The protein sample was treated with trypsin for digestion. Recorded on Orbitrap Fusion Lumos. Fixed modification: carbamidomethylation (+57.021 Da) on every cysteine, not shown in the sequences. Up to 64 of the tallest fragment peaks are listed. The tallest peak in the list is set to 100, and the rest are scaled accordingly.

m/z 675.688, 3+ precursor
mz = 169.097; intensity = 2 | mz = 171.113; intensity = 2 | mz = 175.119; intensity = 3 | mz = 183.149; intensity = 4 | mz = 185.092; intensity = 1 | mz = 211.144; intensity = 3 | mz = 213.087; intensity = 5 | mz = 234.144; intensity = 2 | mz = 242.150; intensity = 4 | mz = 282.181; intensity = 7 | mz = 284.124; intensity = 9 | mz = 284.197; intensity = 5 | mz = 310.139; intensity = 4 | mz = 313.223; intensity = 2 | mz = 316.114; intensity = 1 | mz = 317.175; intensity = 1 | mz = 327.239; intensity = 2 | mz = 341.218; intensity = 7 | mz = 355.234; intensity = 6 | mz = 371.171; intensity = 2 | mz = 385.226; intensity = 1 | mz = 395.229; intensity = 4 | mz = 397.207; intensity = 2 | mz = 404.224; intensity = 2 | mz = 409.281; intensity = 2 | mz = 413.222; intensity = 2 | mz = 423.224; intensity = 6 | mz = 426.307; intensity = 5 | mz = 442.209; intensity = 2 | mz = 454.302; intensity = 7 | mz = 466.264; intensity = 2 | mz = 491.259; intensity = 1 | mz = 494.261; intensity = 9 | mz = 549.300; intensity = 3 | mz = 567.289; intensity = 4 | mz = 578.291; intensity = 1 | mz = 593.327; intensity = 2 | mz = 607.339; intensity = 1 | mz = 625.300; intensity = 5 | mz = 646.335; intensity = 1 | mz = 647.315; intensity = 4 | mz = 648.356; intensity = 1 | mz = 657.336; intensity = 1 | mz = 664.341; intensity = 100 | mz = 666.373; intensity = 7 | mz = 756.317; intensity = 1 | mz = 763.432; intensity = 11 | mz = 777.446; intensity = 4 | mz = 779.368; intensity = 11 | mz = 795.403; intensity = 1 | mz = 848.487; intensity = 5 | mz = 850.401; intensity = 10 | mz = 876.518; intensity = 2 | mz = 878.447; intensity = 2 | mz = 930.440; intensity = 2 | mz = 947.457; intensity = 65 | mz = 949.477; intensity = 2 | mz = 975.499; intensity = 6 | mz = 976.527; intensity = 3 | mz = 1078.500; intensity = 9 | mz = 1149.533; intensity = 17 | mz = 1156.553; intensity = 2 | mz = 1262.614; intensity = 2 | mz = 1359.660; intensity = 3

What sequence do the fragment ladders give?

The neutral mass calculated from the precursor m/z 675.688 and charge 3+ is 2024.042 Da.

y series, read from the C-terminus, starting from water plus a proton (19.018):
y1 175.119: +156.101 = R
y3 404.224: +229.105 = maybe Q + T; order not shown
y4 567.289: +163.065 = Y
y5 664.341: +97.052 = P
y6 779.368: +115.027 = D
y7 850.401: +71.033 = A
y8 947.457: +97.056 = P
y9 1078.500: +131.043 = M
y10 1149.533: +71.033 = A
y11 1262.614: +113.081 = L/I
y12 1359.660: +97.046 = P
Intact peptide (MH+) less the final y ion: 665.39 = a gap, left open

The b series goes from the N-terminus, and its starting value is a proton (1.007):
b2 171.113: +170.106 = maybe A + V, or G + L/I; order not shown
b3 284.197: +113.084 = L/I
b4 355.234: +71.037 = A
b5 454.302: +99.068 = V
b? 763.432: +309.130 = a gap, left open
b? 876.518: +113.086 = L/I

Between the cleavages of b 454.302 and y 1359.660, by the precursor mass: 212.09 = maybe D + P; order not shown

These singly charged ions give only part of the sequence: {170.106}LAV{212.09}PLAMPADPY{229.105}R. L stands for leucine or isoleucine, which have the same mass.

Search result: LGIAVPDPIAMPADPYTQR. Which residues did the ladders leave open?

170.106 Da is LG, whose residues add up to 170.106.
212.09 Da is PD, whose residues add up to 212.080.
229.105 Da is TQ, whose residues add up to 229.106.
Whole peptide: calculated 2024.040 Da, measured 2024.042.

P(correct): 99%
Matched peaks:
m/z 664.341: y5
m/z 947.457: y8
m/z 1149.533: y10
m/z 763.432: b8
m/z 779.368: y6
m/z 850.401: y7
m/z 494.261: internal PDPIA
m/z 284.124: internal PAD
m/z 1078.500: y9
m/z 454.302: b5
m/z 341.218: internal GIAV
m/z 282.181: internal PIA
m/z 355.234: b4
m/z 423.224: internal PDPI
m/z 426.307: a5
m/z 284.197: b3
m/z 213.087: internal PD
m/z 625.300: internal PDPIAM
m/z 242.150: internal GIA
m/z 183.149: internal PI-CO
m/z 567.289: y4
m/z 647.315: y5-NH3
m/z 310.139: internal PDP
m/z 211.144: internal PI
m/z 175.119: y1
m/z 1359.660: y12
m/z 169.097: internal PA
m/z 404.224: y3
m/z 171.113: b2
m/z 876.518: b9
m/z 413.222: internal PIAM
m/z 371.171: internal AMPA
m/z 327.239: a4
m/z 1262.614: y11
m/z 397.207: internal DPIA
m/z 646.335: y5-H2O
m/z 185.092: internal PD-CO